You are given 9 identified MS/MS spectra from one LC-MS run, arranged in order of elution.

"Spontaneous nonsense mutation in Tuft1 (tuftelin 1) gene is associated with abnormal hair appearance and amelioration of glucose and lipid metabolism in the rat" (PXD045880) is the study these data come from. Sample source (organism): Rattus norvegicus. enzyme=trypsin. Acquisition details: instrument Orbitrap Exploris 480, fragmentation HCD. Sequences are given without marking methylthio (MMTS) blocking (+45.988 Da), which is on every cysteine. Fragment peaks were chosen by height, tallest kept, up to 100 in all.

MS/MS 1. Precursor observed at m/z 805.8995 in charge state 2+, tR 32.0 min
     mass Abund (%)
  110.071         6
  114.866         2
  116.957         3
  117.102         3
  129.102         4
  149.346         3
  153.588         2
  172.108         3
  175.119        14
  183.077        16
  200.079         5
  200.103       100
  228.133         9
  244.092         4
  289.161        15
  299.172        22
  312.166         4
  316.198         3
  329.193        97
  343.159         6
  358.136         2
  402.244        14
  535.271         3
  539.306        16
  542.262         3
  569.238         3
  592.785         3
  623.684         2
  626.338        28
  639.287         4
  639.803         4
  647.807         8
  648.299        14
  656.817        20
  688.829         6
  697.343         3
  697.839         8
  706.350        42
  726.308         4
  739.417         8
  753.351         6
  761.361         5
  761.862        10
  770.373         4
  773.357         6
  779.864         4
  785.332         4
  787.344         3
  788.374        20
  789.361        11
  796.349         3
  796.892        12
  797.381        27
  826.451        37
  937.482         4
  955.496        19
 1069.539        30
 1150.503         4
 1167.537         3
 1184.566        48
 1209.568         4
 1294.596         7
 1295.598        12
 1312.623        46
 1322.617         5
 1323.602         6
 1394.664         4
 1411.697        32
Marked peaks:
- 175.119: y(1) +R
- 289.161: y(2) +N
- 402.244: y(3) +L
- 539.306: y(4) +H
- 626.338: y(5) +S
- 739.417: y(6) +L
- 826.451: y(7) +S
- 955.496: y(8) +E
- 1069.539: y(9) +N
- 535.271: y(9)^2
- 1184.566: y(10) +D
- 592.785: y(10)^2
- 1312.623: y(11) +Q
- 656.817: y(11)^2
- 1411.697: y(12) +V
- 706.350: y(12)^2
- 770.373: y(13)^2 +Q
- 200.103: b(2) +AQ
- 299.172: b(3) +V
- 542.262: b(5) +QD
- 785.332: b(7) +NE
- 937.482: y(8)-18
- 1167.537: y(10)-17
- 1295.598: y(11)-17
- 647.807: y(11)-18^2
- 648.299: y(11)-17^2
- 1394.664: y(12)-17
- 697.343: y(12)-18^2
- 697.839: y(12)-17^2
- 761.862: y(13)-17^2
- 183.077: b(2)-17
- 172.108: a(2)
- 796.892: prec-18^2
- 797.381: prec-17^2
- 228.133: internal-QV
- 244.092: internal-QD
- 343.159: internal-VQD
- 358.136: internal-QDN
- 110.071: H immonium
Rank 1: AQVQDNESLSHLNR (prob. 99%)
Monoisotopic mass: 1609.7808 Da
Measured neutral mass: 1609.784 Da
Residues whose order the peaks leave open: none

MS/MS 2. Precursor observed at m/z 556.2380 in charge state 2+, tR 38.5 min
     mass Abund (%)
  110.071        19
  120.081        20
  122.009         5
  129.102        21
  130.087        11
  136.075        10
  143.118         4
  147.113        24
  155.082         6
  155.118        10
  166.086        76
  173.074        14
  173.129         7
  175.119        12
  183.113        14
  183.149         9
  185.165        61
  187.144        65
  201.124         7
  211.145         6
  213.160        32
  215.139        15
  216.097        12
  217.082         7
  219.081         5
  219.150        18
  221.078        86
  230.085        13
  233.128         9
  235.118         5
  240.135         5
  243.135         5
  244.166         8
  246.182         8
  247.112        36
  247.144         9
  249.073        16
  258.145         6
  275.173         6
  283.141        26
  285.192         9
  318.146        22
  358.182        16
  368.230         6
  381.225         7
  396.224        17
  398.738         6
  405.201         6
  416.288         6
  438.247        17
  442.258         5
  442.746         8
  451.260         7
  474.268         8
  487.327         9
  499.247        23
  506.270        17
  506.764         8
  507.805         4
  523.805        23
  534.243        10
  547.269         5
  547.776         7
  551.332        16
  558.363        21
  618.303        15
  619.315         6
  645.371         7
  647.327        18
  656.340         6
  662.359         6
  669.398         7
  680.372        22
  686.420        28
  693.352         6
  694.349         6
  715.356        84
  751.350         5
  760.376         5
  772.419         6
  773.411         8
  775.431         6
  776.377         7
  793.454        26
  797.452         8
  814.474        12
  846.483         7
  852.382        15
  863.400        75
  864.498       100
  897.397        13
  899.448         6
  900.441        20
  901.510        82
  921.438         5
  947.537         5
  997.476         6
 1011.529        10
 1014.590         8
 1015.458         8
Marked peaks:
- 147.113: y(1) +K
- 405.201: y(3) +EE
- 534.243: y(4) +E
- 647.327: y(5) +L
- 776.377: y(6) +E
- 863.400: y(7) +S
- 249.073: b(2) +CV
- 129.102: y(1)-18
- 130.087: y(1)-17
- 258.145: y(2)-18
- 122.009: a(1)
- 221.078: a(2)
Rank 1: CVSELEEEK (prob. 99%)
Monoisotopic mass: 1110.4573 Da
Measured neutral mass: 1110.461 Da
Residues whose order the peaks leave open: C1-V2

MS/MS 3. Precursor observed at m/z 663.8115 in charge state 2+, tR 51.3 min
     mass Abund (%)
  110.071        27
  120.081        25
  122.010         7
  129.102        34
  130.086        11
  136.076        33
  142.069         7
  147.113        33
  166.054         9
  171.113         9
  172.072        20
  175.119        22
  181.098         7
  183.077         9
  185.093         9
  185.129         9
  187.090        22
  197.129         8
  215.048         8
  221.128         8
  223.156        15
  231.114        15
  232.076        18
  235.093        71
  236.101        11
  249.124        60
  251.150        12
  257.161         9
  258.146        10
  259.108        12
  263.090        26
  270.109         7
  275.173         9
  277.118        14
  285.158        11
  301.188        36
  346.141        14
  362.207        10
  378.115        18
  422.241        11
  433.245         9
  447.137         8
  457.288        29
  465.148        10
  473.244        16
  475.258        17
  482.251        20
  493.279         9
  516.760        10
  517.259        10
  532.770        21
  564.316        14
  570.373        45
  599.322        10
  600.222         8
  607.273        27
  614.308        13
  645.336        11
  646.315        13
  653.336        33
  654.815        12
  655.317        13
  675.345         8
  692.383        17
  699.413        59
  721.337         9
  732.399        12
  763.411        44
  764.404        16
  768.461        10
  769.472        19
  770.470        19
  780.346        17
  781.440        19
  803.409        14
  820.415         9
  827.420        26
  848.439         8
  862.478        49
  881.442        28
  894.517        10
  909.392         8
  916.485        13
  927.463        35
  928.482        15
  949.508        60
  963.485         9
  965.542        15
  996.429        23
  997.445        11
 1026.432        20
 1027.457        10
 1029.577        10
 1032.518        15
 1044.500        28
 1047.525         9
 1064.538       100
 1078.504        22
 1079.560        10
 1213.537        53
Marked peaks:
- 147.113: y(1) +K
- 301.188: y(3) +PG
- 457.288: y(4) +R
- 570.373: y(5) +I
- 699.413: y(6) +E
- 862.478: y(7) +Y
- 949.508: y(8) +S
- 475.258: y(8)^2
- 1064.538: y(9) +D
- 532.770: y(9)^2
- 1213.537: y(10) +C
- 607.273: y(10)^2
- 263.090: b(2) +LC
- 378.115: b(3) +D
- 465.148: b(4) +S
- 1026.432: b(8)
- 129.102: y(1)-18
- 130.086: y(1)-17
- 447.137: b(4)-18
- 235.093: a(2)
- 654.815: prec-18^2
- 136.076: Y immonium
- 655.317: prec-18^2 13C
Rank 1: LCDSYEIRPGK (prob. 99%)
Monoisotopic mass: 1325.6108 Da
Measured neutral mass: 1325.608 Da
Residues whose order the peaks leave open: P9-G10

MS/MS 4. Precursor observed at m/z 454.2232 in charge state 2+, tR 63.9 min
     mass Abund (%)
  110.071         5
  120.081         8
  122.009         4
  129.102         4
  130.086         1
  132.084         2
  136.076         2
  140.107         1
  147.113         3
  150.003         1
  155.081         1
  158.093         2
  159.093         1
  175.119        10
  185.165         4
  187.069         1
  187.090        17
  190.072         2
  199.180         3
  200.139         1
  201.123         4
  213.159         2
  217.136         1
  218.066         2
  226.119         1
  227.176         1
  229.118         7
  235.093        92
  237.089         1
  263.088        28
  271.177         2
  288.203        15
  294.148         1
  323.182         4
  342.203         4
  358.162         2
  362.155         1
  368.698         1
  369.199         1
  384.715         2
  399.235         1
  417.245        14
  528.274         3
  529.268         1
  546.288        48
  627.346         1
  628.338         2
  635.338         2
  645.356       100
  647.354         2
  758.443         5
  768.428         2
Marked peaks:
- 175.119: y(1) +R
- 288.203: y(2) +L
- 417.245: y(3) +E
- 546.288: y(4) +E
- 645.356: y(5) +V
- 323.182: y(5)^2
- 758.443: y(6) +L
- 263.088: b(2) +CL
- 362.155: b(3) +V
- 158.093: y(1)-17
- 271.177: y(2)-17
- 399.235: y(3)-18
- 528.274: y(4)-18
- 627.346: y(5)-18
- 122.009: a(1)
- 235.093: a(2)
- 185.165: internal-LV-28
- 201.123: internal-VE-28
- 213.159: internal-LV
- 229.118: internal-VE
- 342.203: internal-LVE
- 358.162: internal-VEE
Rank 1: CLVEELR (prob. 99%)
Monoisotopic mass: 906.4303 Da
Measured neutral mass: 906.432 Da
Residues whose order the peaks leave open: none

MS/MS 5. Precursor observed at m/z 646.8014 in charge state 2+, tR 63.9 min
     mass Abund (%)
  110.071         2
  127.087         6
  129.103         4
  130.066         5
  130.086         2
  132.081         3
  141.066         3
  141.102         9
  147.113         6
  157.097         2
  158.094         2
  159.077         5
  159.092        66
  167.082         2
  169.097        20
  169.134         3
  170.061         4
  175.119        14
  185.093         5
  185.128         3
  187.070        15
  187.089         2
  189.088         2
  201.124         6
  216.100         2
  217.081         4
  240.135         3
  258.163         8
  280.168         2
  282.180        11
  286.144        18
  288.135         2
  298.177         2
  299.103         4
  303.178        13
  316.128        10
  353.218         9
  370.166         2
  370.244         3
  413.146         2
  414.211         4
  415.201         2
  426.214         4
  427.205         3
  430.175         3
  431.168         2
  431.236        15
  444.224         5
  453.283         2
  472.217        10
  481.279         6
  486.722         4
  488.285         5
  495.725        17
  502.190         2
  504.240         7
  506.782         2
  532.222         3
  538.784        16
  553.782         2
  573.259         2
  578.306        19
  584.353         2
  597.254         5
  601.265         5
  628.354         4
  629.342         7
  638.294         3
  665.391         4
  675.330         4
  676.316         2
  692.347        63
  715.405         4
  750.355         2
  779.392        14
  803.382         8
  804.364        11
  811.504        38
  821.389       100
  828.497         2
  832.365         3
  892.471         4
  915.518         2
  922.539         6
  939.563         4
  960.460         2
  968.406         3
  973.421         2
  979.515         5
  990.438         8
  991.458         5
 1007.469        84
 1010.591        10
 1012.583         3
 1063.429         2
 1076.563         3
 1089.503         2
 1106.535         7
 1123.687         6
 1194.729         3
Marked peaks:
- 175.119: y(1) +R
- 303.178: y(2) +Q
- 431.236: y(3) +Q
- 578.306: y(4) +F
- 692.347: y(5) +N
- 821.389: y(6) +E
- 1007.469: y(7) +W
- 504.240: y(7)^2
- 1106.535: y(8) +V
- 553.782: y(8)^2
- 187.070: b(2) +AD
- 286.144: b(3) +V
- 472.217: b(4) +W
- 601.265: b(5) +E
- 990.438: b(8) +NFQ
- 158.094: y(1)-17
- 414.211: y(3)-17
- 675.330: y(5)-17
- 803.382: y(6)-18
- 804.364: y(6)-17
- 495.725: y(7)-17^2
- 1089.503: y(8)-17
- 159.077: a(2)
- 444.224: a(4)
- 638.294: prec-17^2
- 288.135: internal-WE-28
- 316.128: internal-WE
- 415.201: internal-VWE
- 430.175: internal-WEN
- 159.092: W immonium
Rank 1: ADVWENFQQR (prob. 90%)
Monoisotopic mass: 1291.5945 Da
Measured neutral mass: 1291.588 Da
Residues whose order the peaks leave open: A1-D2

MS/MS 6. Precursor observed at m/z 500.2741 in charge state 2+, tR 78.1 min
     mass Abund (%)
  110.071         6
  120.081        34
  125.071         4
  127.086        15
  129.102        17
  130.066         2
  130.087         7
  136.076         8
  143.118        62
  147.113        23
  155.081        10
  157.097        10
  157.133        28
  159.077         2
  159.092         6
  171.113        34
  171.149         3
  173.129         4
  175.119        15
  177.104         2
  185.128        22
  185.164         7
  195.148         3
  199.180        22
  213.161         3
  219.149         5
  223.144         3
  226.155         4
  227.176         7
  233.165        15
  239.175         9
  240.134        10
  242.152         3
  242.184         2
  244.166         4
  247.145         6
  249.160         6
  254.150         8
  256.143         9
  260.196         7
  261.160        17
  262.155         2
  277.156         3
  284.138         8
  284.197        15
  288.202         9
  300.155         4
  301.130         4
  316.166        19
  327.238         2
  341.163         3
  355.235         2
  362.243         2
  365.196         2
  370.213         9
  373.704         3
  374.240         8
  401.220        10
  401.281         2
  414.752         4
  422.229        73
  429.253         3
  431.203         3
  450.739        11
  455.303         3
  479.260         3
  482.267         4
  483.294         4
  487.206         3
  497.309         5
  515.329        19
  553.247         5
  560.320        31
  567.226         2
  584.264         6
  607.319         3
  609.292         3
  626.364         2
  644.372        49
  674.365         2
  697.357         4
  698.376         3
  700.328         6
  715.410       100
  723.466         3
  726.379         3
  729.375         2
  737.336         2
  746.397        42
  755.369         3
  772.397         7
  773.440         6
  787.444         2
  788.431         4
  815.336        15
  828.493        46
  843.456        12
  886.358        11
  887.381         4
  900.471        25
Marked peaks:
- 147.113: y(1) +K
- 260.196: y(2) +I
- 374.240: y(3) +N
- 560.320: y(4) +W
- 746.397: y(5) +W
- 373.704: y(5)^2
- 843.456: y(6) +P
- 422.229: y(6)^2
- 900.471: y(7) +G
- 450.739: y(7)^2
- 157.097: b(2) +VG
- 254.150: b(3) +P
- 130.087: y(1)-17
- 242.184: y(2)-18
- 729.375: y(5)-17
- 129.102: a(2)
- 226.155: a(3)
- 341.163: internal-GPW
- 487.206: internal-WWN
- 584.264: internal-PWWN
- 159.092: W immonium
Rank 1: VGPWWNIK (prob. 99%)
Monoisotopic mass: 998.5338 Da
Measured neutral mass: 998.534 Da
Residues whose order the peaks leave open: none
Probably mixed in: GLLAENLLR [z=2] - b(2) 171.113, y(1) 175.119, b(3) 284.197, y(2) 288.202, b(4) 355.235, y(4) 515.329, y(5) 644.372, y(6) 715.410, y(7) 828.493

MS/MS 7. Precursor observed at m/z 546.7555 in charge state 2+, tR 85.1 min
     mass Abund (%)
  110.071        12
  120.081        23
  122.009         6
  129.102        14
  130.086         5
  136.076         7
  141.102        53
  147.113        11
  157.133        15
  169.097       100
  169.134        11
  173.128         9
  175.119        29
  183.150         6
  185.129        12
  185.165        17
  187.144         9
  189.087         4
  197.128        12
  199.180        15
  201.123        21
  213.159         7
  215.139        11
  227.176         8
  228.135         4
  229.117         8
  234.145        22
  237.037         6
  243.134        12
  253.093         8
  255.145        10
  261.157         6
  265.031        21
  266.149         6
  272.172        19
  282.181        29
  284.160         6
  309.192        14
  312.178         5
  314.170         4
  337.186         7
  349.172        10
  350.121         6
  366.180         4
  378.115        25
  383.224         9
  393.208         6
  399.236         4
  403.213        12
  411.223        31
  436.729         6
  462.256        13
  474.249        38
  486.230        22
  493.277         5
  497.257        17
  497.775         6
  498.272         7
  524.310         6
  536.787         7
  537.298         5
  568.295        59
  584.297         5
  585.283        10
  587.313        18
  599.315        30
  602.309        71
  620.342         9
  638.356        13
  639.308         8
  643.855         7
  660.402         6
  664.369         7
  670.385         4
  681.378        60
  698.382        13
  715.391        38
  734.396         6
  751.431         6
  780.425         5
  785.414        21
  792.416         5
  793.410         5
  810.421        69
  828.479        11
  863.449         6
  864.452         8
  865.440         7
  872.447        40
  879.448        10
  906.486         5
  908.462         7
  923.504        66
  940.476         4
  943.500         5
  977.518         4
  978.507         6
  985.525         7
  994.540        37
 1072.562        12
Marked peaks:
- 175.119: y(1) +R
- 272.172: y(2) +P
- 403.213: y(3) +M
- 474.249: y(4) +A
- 602.309: y(5) +Q
- 715.391: y(6) +L
- 828.479: y(7) +L
- 943.500: y(8) +D
- 265.031: b(2) +CD
- 378.115: b(3) +L
- 255.145: y(2)-17
- 229.117: y(4)-17^2
- 585.283: y(5)-17
- 122.009: a(1)
- 237.037: a(2)
- 350.121: a(3)
Rank 1: CDLLQAMPR (prob. 99%)
Monoisotopic mass: 1091.4926 Da
Measured neutral mass: 1091.496 Da
Residues whose order the peaks leave open: none

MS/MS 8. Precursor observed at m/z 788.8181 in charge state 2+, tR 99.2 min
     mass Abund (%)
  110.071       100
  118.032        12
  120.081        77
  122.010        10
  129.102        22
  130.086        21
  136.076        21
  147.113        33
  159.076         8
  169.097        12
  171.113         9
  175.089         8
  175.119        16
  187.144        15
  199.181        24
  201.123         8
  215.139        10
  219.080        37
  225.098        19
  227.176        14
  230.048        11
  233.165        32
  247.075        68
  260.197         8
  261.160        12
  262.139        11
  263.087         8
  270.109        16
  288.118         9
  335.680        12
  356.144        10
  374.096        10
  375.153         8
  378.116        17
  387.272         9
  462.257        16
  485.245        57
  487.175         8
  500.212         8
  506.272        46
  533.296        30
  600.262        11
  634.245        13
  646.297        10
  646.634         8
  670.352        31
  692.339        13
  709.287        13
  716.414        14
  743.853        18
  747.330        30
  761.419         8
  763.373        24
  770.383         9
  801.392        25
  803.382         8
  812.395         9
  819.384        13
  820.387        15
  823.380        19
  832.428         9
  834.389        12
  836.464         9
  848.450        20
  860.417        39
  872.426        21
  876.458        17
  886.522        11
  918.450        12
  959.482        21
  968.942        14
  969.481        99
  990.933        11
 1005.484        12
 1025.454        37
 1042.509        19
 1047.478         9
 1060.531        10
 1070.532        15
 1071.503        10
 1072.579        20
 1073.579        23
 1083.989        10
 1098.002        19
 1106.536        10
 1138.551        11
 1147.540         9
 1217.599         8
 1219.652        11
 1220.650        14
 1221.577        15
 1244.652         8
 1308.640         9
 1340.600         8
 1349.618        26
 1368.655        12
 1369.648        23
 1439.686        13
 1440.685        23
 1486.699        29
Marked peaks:
- 175.119: y(1) +R
- 506.272: y(4) +PAY
- 692.339: y(6) +AD
- 763.373: y(7) +A
- 876.458: y(8) +L
- 1025.454: y(9) +C
- 136.076: Y immonium
Rank 1: SDCSLCLAADPAYR (prob. 90%)
Monoisotopic mass: 1575.6190 Da
Measured neutral mass: 1575.622 Da
Residues whose order the peaks leave open: S1-L5, A9-D10, P11-Y13
Probably mixed in: ILGADTSVDLEETGR [z=2] - b(2) 227.176, y(7) 819.384, y(8) 918.450, y(9) 1005.484, y(10) 1106.536, y(13) 1349.618

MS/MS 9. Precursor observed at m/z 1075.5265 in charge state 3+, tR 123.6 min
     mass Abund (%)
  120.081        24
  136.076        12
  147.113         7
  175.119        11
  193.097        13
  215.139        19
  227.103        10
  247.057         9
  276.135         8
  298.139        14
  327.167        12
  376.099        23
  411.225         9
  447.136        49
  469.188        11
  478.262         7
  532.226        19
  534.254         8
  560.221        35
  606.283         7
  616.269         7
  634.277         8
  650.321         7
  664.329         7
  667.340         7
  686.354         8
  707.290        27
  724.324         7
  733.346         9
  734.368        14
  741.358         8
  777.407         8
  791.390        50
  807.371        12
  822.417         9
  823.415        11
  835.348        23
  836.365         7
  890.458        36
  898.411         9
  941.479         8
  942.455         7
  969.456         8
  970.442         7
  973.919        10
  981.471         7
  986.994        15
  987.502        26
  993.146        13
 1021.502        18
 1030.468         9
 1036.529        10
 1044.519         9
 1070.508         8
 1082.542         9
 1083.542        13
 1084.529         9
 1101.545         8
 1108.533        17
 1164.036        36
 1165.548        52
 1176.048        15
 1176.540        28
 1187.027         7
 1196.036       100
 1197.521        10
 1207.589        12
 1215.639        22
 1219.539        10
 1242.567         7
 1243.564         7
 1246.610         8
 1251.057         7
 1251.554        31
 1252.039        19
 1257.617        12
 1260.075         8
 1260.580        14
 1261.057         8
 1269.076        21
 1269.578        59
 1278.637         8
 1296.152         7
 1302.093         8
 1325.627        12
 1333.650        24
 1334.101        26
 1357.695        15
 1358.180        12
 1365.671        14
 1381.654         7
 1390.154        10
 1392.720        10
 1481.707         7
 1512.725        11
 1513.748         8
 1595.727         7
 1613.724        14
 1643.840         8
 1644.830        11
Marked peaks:
- 175.119: y(1) +R
- 534.254: y(4) +TEE
- 734.368: y(6) +SL
- 791.390: y(7) +G
- 890.458: y(8) +V
- 1021.502: y(9) +M
- 1108.533: y(10) +S
- 1165.548: y(11) +G
- 1278.637: y(12) +L
- 1365.671: y(13) +S
- 1512.725: y(14) +F
- 1246.610: y(24)^2
- 1296.152: y(25)^2 +V
- 634.277: b(5)
- 733.346: b(6) +V
- 1613.724: b(15)
- 807.371: b(15)^2
- 469.188: b(4)-18
- 616.269: b(5)-18
- 1595.727: b(15)-18
- 215.139: a(2)
- 120.081: F immonium
Rank 1: EIEDFVQSSGEHGVVVFSLGSMVGSLTEER (prob. 90%)
Monoisotopic mass: 3223.5343 Da
Measured neutral mass: 3223.558 Da
Residues whose order the peaks leave open: E1-F5, Q7-V15, S25-L26, T27-E29